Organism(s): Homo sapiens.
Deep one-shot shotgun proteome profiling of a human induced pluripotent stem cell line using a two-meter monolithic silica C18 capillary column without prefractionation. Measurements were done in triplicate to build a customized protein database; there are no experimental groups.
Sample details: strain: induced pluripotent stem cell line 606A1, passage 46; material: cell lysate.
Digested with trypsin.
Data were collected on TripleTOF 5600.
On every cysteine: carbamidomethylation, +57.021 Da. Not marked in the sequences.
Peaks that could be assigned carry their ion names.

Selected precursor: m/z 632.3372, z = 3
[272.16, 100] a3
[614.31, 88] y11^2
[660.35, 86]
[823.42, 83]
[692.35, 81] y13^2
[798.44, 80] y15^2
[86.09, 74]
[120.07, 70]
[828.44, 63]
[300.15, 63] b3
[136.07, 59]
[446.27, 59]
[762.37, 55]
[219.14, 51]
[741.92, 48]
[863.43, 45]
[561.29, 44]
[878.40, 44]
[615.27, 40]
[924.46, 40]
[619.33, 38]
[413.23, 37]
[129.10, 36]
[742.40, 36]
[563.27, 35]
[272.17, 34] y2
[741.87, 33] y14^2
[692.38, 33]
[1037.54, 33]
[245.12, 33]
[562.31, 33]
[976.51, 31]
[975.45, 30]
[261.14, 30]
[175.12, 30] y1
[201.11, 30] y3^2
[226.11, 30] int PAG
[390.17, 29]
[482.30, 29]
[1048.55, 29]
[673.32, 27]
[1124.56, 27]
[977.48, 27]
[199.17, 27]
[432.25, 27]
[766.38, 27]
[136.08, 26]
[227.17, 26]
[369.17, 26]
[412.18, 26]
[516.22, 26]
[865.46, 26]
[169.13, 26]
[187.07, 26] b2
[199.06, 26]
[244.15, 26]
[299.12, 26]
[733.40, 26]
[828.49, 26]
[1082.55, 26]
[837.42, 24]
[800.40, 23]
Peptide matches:
1) DALLVGVPAGSNPFREPR, probability 90%
Chemical formula: C84H135N25O25
Theoretical neutral mass: 1894.0061 Da
Precursor error: -8.6 ppm
Share of listed intensity explained: 24%
Bonds covered: 8 of 17
Organism: Homo sapiens
Measured neutral mass: 1893.990 Da